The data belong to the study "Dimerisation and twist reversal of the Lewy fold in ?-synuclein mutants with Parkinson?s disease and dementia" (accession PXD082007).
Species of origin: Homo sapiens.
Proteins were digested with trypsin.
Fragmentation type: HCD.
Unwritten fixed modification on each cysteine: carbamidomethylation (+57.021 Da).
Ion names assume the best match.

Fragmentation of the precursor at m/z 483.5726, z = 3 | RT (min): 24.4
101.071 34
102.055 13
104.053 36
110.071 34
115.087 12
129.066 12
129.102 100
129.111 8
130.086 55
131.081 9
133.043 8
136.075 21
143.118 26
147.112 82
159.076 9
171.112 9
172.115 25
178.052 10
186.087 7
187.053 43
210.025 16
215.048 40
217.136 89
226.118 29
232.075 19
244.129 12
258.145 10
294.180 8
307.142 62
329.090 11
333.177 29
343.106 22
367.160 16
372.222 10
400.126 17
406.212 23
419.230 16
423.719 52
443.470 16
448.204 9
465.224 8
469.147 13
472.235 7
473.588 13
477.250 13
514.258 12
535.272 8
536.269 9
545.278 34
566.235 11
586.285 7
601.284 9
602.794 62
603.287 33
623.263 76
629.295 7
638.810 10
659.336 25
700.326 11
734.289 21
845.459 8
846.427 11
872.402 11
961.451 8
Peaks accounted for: 147.112 y1 +K, 333.177 y3 +GE, 448.204 y4 +D, 846.427 y7 +LRE, 423.719 y7²⁺, 961.451 y8 +N(+0.98), 545.278 y9²⁺ +K, 602.794 y10²⁺ +D, 659.336 y11²⁺ +I, 603.287 b5, 129.102 y1-H2O, 130.086 y1-NH3, 258.145 y2-H2O, 536.269 y9-H2O²⁺, 217.136 a2, 514.258 int(N(+0.98)LRE), 102.055 imm E, 104.053 imm M
Best candidate: MIDKN(+0.98)LREDGEK, very strong, 99%
Mods: deamidation on N5 | Error: -1.2 ppm | Explained intensity: 45% | Backbone bonds with an ion: 8 of 11 | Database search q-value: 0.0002 | Protein: Guanine nucleotide-binding protein G(i) subunit alpha-2 (GNAI2, P04899) | Measured neutral mass: 1447.696 Da | Order not shown by the fragments: L6-E8, G10-E11